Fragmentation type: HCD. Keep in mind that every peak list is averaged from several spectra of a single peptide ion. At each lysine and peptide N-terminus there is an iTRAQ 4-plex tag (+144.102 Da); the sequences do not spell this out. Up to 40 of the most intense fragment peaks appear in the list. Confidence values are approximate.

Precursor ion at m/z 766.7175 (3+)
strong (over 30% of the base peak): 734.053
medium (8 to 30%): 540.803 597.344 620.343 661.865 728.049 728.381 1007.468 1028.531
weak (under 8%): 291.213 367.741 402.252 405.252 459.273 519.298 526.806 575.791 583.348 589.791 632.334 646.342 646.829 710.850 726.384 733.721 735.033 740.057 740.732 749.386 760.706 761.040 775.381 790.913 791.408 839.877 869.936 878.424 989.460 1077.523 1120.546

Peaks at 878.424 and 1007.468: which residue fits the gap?
The match is glutamate (E): gap 129.044, residue mass 129.043.

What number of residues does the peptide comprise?
Residue count: 15.

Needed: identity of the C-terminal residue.
That is lysine (K).

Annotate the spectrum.
y(1) +K 291.213; y(2) +N 405.252; y(3) +N 519.298; y(4) +T 620.343; y(5) +E 749.386; y(6) +E 878.424; y(7) +E 1007.468; y(8) +L 1120.546; b(4)^2 367.741; b(7)^2 +S[Phospho]NY 589.791; b(8)^2 +L 646.342; b(9)^2 +E 710.850; b(10)^2 +E 775.381; y(7)-H2O 989.460; y(12)-H3PO4^2 869.936; b(5)-H3PO4^2 402.252; b(6)-H3PO4^2 459.273; b(7)-H3PO4^2 540.803; b(8)-H3PO4^2 597.344; b(9)-H3PO4^2 661.865; b(10)-H3PO4^2 726.384; b(11)-H3PO4^2 790.913; p-H3PO4^3 734.053; p-H2O^3 760.706; p-NH3^3 761.040; b(11)-H3PO4^2 isotope 791.408

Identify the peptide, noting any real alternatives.
GFLKS[Phospho]NYLEEETNNK
Certainty: very high, 99%

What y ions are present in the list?
y1, y2, y3, y4, y5, y6, y7 and y8.

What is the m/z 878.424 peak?
The signal at m/z 878.424 corresponds to y(6), namely the last 6 residues (EETNNK), charge 1+.

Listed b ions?
b4, b7, b8, b9 and b10.